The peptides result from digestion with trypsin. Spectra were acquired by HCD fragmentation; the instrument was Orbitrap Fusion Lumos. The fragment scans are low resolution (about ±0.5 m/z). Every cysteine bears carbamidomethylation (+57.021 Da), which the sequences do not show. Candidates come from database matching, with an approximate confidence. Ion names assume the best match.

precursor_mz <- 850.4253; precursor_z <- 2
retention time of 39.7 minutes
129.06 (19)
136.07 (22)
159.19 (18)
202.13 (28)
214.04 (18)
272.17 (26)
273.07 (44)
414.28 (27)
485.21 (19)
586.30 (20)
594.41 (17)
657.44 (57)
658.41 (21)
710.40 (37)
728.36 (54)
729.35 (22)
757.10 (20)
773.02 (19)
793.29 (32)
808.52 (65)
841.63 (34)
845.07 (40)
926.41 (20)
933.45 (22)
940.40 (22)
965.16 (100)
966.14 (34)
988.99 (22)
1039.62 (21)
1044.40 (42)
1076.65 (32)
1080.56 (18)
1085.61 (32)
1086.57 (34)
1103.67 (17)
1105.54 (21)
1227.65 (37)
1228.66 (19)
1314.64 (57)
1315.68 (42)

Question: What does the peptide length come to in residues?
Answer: Residues: 15.

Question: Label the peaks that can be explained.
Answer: 594.41: y4; 1080.56: y9; 1227.65: y10; 1314.64: y11; 793.29: y14++; 202.13: b2; 273.07: b3; 129.06: y1-H2O; 841.63: precursor-H2O++; 136.07: Imm-Y; 1228.66: y10 iso1; 1315.68: y11 iso1

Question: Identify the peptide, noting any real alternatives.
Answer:
#1 NSAISFDNSGIQYRK, 99%